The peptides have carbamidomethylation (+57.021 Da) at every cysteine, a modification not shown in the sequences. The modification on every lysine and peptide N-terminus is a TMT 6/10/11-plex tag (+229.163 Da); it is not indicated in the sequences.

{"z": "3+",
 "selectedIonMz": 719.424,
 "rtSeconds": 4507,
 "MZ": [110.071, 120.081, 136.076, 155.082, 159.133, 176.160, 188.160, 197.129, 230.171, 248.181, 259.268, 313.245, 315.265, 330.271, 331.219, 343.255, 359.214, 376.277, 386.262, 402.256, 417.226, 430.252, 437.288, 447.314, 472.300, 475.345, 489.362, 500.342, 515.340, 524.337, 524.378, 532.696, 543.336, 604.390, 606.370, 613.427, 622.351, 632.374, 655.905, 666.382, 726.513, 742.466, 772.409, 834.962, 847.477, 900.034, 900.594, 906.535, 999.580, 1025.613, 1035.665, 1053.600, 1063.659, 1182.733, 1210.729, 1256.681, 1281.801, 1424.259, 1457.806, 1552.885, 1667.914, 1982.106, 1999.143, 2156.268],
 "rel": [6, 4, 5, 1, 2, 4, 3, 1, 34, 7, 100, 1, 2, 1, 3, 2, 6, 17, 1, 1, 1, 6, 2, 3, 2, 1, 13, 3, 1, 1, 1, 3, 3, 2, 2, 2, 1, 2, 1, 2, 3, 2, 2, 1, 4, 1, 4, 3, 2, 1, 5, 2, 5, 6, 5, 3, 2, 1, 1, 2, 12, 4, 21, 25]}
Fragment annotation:
- 230.171: intact tag
- 2156.268: precursor
- 376.277: y(1)
- 489.362: y(2)
- 1667.914: b(10)
- 430.252: b(2)
- 359.214: b(1)
- 1182.733: a(6)
- 1035.665: a(5)
- 1063.659: b(5)
- 1210.729: b(6)
- 136.076: immonium Y
- 120.081: immonium F
- 900.594: b(4)
- 847.477: y(5)
- 331.219: a(1)
- 1256.681: y(8)
- 543.336: b(3)
- 1552.885: b(9)
- 604.390: y(3)
- 515.340: a(3)
- 402.256: a(2)
Peptide: EAIKYFVENDIK (firm)
Chemical formula: C92[13C]12H165N18[15N]3O27 | Monoisotopic mass: 2155.2497 Da | Intensity explained: 44% | Bond coverage: 10 of 11 | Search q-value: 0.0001 | Protein match: Glucose 1-dehydrogenase (gdh, P12310) | Neutral mass: 2155.250 Da | Order not shown by the fragments: E8-N9

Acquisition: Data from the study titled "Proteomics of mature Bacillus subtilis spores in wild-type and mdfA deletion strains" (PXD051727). The sample derives from Bacillus subtilis PY79. Proteins were digested with trypsin. Spectrometer: Orbitrap Fusion.